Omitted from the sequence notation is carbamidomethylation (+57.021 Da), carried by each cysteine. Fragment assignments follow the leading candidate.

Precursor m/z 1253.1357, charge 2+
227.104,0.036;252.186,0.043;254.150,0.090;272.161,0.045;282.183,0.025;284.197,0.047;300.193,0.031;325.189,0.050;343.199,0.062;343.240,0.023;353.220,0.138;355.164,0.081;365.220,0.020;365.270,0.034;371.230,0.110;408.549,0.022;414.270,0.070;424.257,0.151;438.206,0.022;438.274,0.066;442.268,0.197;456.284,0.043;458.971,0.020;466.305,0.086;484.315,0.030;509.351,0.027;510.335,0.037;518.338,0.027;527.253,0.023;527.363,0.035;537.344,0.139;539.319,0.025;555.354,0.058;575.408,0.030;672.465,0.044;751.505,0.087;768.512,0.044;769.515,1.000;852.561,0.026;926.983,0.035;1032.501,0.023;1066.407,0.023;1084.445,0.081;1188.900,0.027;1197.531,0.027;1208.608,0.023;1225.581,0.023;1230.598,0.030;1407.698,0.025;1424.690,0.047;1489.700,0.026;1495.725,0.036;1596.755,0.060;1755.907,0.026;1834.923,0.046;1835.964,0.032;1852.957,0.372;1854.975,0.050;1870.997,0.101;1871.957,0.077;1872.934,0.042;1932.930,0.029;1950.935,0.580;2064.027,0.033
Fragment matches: [(252.186, "y2 +TK(+4.03)"), (365.270, "y3 +L"), (575.408, "y5 +PL"), (672.465, "y6 +P"), (769.515, "y7 +P"), (1208.608, "y10 +EET(+79.97)"), (1424.690, "y12 +SE"), (1495.725, "y13 +A"), (1950.935, "y17"), (2064.027, "y18 +L"), (1032.501, "y18++"), (272.161, "b3 +ASL"), (371.230, "b4 +V"), (442.268, "b5 +A"), (555.354, "b6 +L"), (751.505, "y7-H2O"), (1755.907, "y16-H3PO4"), (1852.957, "y17-H3PO4"), (1932.930, "y17-H2O"), (926.983, "y17-H3PO4++"), (254.150, "b3-H2O"), (353.220, "b4-H2O"), (424.257, "b5-H2O"), (537.344, "b6-H2O"), (414.270, "a5"), (227.104, "internal PE"), (282.183, "internal ALP"), (284.197, "internal LVA"), (300.193, "internal SLV"), (355.164, "internal PEQ"), (518.338, "internal PPPLL")]
Top hit: ASLVALPEQTASEEET(+79.97)PPPLLTK(+4.03) [99%]
Molecular formula: C107H174[2H]4N25O41P
Mass error: -1.3 ppm
Matched intensity: 73%
Cleavages seen: 12 of 22
Protein match: Apoptotic chromatin condensation inducer in the nucleus (ACIN1, Q9UKV3)
Location: 399-421
Taxon: Homo sapiens
Observed mass: 2504.257 Da

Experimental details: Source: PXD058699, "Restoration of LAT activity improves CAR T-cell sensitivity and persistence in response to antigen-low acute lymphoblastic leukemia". The sample originates from Homo sapiens. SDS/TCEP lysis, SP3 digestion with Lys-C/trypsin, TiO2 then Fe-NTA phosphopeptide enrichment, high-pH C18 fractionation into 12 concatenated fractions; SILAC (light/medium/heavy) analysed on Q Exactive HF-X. Digestion enzyme: trypsin. Instrument | Q Exactive HF-X. Charge deconvolution was applied to those fragments whose charge was readable.